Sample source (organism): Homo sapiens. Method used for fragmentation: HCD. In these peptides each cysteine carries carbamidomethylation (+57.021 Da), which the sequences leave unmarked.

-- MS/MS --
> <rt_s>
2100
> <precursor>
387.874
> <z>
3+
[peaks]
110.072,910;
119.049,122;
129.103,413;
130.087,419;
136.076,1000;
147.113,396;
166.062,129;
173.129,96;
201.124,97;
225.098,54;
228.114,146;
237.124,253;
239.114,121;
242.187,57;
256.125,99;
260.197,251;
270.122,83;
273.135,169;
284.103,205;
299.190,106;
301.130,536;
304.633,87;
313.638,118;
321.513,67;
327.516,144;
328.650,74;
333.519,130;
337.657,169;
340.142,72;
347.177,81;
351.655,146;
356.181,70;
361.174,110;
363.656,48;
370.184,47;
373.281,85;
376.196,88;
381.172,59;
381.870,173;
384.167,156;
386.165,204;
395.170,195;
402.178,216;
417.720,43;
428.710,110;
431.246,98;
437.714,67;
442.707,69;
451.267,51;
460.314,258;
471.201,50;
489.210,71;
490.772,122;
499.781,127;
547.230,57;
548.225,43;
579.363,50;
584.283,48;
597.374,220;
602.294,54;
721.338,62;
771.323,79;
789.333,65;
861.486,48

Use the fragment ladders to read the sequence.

In neutral form, the 3+ precursor at m/z 387.874 has a mass of 1160.600 Da.

From the C-terminus, the y series, with water plus one proton (19.018) as its origin:
y1 147.113: +128.095 = K
y2 260.197: +113.084 = L/I
y3 373.281: +113.084 = L/I
y4 460.314: +87.033 = S
y5 597.374: +137.060 = H
y7 861.486: +264.112 = a gap that may be T + Y (this step gives no order)
The gap from the last y ion to the whole peptide (MH+) is 300.12, which corresponds to a gap that may be H + Y, or N + W (this step gives no order)

The b ions, taken from the N-terminus, build up from a proton (1.007):
b2 301.130: +300.123 = a gap that may be H + Y, or N + W (this step gives no order)
b3 402.178: +101.048 = T
b? 789.333: +387.155 = residues left unassigned
Going from the last b ion to the whole peptide (MH+ minus water): 354.26 = residues left unassigned

b 402.178 plus y 597.374 differs from the neutral mass plus two protons by 163.06 = Y

Combined: {300.123}TYHSLLK. These steps give only the mass of each gap. L stands for leucine or isoleucine, which have the same mass.

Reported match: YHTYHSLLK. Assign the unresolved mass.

YH weighs 300.122, for the gap of 300.123.
The whole peptide comes to 1160.598 Da, against 1160.600 measured.

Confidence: 99%
Fragment annotation: imm. H (110.07) | y1-H2O+ (129.10) | y1-NH3+ (130.09) | imm. Y (136.08) | y1+ (147.11) | int(SL-CO) (173.13) | int(SL) (201.12) | int(HS) (225.10) | int(HT) (239.11) | y2-H2O+ (242.19) | y2+ (260.20) | a2+ (273.14) | y5++ (299.19) | b2+ (301.13) | y8+++ (333.52) | b5++ (351.66) | y3+ (373.28) | precursor-H2O+++ (381.87) | b3-H2O+ (384.17) | b6-H2O++ (386.17) | b6++ (395.17) | b3+ (402.18) | y7++ (431.25) | b7-H2O++ (442.71) | int(HSLL) (451.27) | y4+ (460.31) | int(TYHS) (489.21) | y8-H2O++ (490.77) | y8++ (499.78) | b4-H2O+ (547.23) | y5-H2O+ (579.36) | y5+ (597.37) | b6-H2O+ (771.32) | b6+ (789.33) | y7+ (861.49)